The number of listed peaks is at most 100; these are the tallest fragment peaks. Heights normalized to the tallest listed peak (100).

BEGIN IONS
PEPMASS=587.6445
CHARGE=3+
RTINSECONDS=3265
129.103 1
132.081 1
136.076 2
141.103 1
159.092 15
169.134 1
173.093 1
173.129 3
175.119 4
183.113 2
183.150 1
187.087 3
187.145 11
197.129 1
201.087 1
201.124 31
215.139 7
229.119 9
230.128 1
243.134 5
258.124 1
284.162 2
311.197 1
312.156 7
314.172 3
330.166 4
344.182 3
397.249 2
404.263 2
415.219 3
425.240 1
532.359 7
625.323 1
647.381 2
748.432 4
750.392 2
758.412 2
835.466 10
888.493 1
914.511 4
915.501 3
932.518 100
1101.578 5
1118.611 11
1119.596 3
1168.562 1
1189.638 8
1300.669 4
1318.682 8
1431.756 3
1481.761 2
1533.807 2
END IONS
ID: DLTLEAWPSTDKTKR, high, 99%
Calculated monoisotopic mass: 1759.9105 Da
Precursor mass error: +0.7 ppm
Bonds covered: 12 of 14
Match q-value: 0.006
Protein: Amelogenin, X isoform (AMELX, Q99217)
Location: 173-187
Organism: Homo sapiens
Precursor neutral mass: 1759.912 Da
Peak assignments: 159.092 = W immonium | 173.093 = EA-CO internal | 175.119 = y1 | 187.145 = LT-CO internal | 197.129 = LT-H2O internal | 201.087 = EA internal | 201.124 = a2 | 215.139 = LT internal | 229.119 = b2 | 230.128 = AW-CO internal | 243.134 = LE internal | 258.124 = AW internal | 312.156 = b3-H2O | 314.172 = LEA internal | 330.166 = b3 | 344.182 = TLE internal | 404.263 = y3 | 415.219 = TLEA internal | 425.240 = b4-H2O | 532.359 = y4 | 625.323 = b6-H2O | 647.381 = y5 | 748.432 = y6 | 835.466 = y7 | 914.511 = y8-H2O | 915.501 = y8-NH3 | 932.518 = y8 | 1101.578 = y9-NH3 | 1118.611 = y9 | 1189.638 = y10 | 1300.669 = y11-H2O | 1318.682 = y11 | 1431.756 = y12

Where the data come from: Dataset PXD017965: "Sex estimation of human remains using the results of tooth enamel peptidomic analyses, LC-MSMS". The biological source of the sample is Homo sapiens. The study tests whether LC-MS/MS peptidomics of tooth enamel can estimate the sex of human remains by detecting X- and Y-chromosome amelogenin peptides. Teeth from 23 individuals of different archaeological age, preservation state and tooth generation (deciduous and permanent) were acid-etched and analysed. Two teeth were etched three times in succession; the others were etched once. Recorded for this sample: material: tooth enamel (archaeological remains). Digestion enzyme: none used. Acquisition instrument: Q Exactive.